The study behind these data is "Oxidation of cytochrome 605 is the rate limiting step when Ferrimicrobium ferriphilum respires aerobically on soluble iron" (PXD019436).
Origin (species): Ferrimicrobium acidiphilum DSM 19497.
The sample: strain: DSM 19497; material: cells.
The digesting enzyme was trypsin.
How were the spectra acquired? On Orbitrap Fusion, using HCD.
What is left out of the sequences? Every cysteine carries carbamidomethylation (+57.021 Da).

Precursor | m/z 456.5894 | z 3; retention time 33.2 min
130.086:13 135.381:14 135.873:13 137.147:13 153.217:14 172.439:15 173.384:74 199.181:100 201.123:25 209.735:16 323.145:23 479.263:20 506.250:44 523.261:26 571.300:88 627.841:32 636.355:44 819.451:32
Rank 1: LIAGGHSLLPMMK (very likely)
Calculated mass: 1366.7465 Da
Intensity explained: 62%
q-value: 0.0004
Source protein: Carbon monoxide dehydrogenase medium chain (cutM2, A0A0D8FV11)
Position in protein: 31-43
Measured neutral mass: 1366.746 Da
Order not shown by the fragments: A3-H6, P10-K13
Matched peaks:
199.181 → a2
571.300 → y11++
506.250 → y4
636.355 → b7
819.451 → y7
627.841 → y12++
201.123 → internal SL
130.086 → y1-NH3